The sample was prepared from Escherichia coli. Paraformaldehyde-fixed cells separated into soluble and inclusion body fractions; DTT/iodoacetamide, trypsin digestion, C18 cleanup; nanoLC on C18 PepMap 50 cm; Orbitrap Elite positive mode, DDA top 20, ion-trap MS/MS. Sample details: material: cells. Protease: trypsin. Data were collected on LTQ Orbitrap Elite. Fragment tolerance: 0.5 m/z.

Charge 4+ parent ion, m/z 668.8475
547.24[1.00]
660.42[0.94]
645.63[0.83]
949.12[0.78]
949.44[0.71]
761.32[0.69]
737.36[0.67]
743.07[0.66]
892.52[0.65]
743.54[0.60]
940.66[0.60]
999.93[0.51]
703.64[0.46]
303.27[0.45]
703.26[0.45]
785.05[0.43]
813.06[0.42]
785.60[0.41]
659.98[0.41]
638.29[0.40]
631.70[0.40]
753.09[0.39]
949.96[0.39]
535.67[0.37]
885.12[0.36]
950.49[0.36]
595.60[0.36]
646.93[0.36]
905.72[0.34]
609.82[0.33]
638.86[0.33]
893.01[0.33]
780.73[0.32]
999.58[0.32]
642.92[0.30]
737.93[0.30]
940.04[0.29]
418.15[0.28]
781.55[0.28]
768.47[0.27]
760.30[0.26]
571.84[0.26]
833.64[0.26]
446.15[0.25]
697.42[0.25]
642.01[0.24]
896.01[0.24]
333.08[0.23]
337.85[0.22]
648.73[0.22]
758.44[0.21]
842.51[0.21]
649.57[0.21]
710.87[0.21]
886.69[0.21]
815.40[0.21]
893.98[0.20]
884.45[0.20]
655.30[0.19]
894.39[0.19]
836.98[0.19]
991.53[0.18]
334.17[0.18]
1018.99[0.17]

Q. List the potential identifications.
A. AFNLPTKLPEGYHTLTLTQEDQR
How sure: near certain

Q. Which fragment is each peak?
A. 303.27 [y2] | 333.08 [b3] | 418.15 [y3] | 446.15 [b4] | 547.24 [y4] | 595.60 [b16³⁺] | 710.87 [y18³⁺] | 753.09 [y12²⁺] | 758.44 [y6-H2O] | 785.60 [b14²⁺] | 892.52 [b16²⁺] | 894.39 [y15²⁺] | 940.04 [b17-H2O²⁺] | 949.12 [b17²⁺] | 999.93 [b18²⁺]

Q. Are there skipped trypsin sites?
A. After K7; 1 in total.